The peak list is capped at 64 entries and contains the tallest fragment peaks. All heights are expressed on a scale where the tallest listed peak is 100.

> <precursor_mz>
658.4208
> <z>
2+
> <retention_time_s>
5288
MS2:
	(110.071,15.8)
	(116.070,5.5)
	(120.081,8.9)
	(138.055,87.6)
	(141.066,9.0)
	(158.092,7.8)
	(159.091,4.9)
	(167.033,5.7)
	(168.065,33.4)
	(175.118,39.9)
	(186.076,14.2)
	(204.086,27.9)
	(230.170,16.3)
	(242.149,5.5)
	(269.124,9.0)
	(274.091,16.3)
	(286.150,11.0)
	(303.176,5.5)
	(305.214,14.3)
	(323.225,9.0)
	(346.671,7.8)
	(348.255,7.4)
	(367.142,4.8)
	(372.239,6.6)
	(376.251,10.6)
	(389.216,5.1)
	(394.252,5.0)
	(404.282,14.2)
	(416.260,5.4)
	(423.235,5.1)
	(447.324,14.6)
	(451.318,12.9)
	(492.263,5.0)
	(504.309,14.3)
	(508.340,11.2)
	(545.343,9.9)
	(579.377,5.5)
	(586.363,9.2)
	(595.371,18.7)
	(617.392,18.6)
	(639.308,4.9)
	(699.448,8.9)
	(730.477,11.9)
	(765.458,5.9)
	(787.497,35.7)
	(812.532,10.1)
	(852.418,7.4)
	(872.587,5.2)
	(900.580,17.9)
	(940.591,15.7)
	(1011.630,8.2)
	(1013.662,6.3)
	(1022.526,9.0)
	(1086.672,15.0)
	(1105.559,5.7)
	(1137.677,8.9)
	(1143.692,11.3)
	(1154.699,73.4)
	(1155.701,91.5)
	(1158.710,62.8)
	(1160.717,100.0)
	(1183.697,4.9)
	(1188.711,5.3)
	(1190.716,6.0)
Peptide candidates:
  [TMTpro]-AQLLGLIQR (confident)
Formula: C53[13C]7H107N15[15N]2O15; Share of listed intensity explained: 24%; Observed mass: 1314.827 Da
Fragment ions: 158.092: y1-NH3; 175.118: y1; 286.150: y2-NH3; 303.176: y2; 305.214: cleaved tag; 348.255: a1; 376.251: b1; 416.260: y3; 504.309: b2; 586.363: y5; 617.392: b3; 699.448: y6; 730.477: b4; 787.497: b5; 812.532: y7; 872.587: a6; 900.580: b6; 940.591: y8; 1013.662: b7

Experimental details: In terms of species, the sample is from Homo sapiens. The protease here was trypsin. The mass spectrometer used was Orbitrap Exploris 480, with HCD as the fragmentation method.